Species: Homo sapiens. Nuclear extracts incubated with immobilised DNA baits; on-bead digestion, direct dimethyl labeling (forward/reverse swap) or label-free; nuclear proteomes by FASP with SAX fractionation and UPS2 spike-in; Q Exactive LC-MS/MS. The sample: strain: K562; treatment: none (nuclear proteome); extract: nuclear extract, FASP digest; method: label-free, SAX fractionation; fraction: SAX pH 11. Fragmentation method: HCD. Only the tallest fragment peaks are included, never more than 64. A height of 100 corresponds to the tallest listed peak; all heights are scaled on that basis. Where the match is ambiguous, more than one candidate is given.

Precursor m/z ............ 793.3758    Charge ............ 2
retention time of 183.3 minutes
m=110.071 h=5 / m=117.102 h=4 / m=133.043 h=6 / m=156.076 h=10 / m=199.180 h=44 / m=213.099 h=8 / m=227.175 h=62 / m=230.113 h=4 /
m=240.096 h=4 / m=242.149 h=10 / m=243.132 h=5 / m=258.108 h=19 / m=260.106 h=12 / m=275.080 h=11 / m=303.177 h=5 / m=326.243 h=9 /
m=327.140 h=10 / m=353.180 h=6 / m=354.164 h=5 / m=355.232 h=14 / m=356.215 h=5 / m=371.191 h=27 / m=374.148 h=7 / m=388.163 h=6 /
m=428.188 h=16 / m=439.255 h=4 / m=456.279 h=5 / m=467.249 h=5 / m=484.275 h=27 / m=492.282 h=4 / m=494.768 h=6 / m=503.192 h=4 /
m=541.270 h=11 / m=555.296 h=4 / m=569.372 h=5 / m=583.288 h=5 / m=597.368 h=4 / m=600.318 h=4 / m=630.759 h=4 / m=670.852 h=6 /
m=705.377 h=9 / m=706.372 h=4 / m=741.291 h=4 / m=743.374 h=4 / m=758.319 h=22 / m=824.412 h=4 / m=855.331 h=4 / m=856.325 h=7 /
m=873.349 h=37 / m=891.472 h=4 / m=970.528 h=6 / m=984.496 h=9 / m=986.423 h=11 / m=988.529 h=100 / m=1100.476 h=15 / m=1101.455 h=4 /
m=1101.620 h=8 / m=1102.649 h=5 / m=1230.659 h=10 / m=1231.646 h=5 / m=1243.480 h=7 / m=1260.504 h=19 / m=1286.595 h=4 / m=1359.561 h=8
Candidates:
#1 LLVC(cam)NIDGC(cam)LTNGH: 99%
Theoretical neutral mass: 1584.7388 Da | Precursor error: -1.1 ppm | Matched intensity: 51% | From protein: N-acylneuraminate cytidylyltransferase (CMAS, Q8NFW8) | Residues: 277-290 | Organism: Homo sapiens
Peaks accounted for: imm. H = 110.071 | imm. C(cam) = 133.043 | y(1) = 156.076 | a(2) = 199.180 | y(2) = 213.099 | b(2) = 227.175 | int VC(cam) = 260.106 | int C(cam)N = 275.080 | b(3) = 326.243 | y(3) = 327.140 | int VC(cam)N = 374.148 | int C(cam)NI = 388.163 | y(4) = 428.188 | int C(cam)NID = 503.192 | y(5) = 541.270 | b(5)-17 = 583.288 | b(5) = 600.318 | y(11)^2+ = 630.759 | y(7)-17 = 741.291 | y(7) = 758.319 | y(8)-18 = 855.331 | y(8)-17 = 856.325 | y(8) = 873.349 | y(9) = 986.423 | y(10) = 1100.476 | y(11)-17 = 1243.480 | y(11) = 1260.504 | y(12) = 1359.561